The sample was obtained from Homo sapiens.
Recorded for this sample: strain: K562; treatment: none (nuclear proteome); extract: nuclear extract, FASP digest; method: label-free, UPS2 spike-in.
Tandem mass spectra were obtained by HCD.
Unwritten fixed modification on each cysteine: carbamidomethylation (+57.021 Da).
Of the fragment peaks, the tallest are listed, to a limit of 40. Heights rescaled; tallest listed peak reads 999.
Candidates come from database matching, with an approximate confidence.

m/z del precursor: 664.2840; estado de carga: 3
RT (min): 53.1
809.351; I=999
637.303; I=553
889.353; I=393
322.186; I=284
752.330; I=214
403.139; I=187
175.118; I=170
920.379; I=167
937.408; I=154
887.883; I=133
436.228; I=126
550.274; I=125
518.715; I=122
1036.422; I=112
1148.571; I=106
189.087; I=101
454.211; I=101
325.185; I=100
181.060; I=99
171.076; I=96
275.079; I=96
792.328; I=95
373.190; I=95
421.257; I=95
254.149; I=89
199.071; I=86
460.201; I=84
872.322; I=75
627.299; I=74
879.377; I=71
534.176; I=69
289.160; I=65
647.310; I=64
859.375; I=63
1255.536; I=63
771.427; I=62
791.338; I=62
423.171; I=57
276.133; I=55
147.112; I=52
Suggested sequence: ESGPNNHGNFQGDSNFNR - 99%
Elemental formula: C81H115N29O31 | Precursor error: -0.6 ppm | Matched intensity: 70% | Source protein: Arginine/serine-rich protein PNISR (PNISR, Q8TF01) | Precursor neutral mass: 1989.830 Da
Peak identities:
mz,ion
175.118,y1
189.087,a2
199.071,b2-H2O
276.133,internal FQ
289.160,y2
423.171,internal NNHG
436.228,y3
460.201,y8-H2O 2+
518.715,b10-H2O 2+
550.274,y4
637.303,y5
752.330,y6
791.338,y7-H2O
792.328,y7-NH3
809.351,y7
859.375,y15 2+
879.377,y16-NH3 2+
887.883,y16 2+
889.353,b9-H2O
920.379,y8-NH3
937.408,y8
1036.422,b10-H2O
1255.536,y11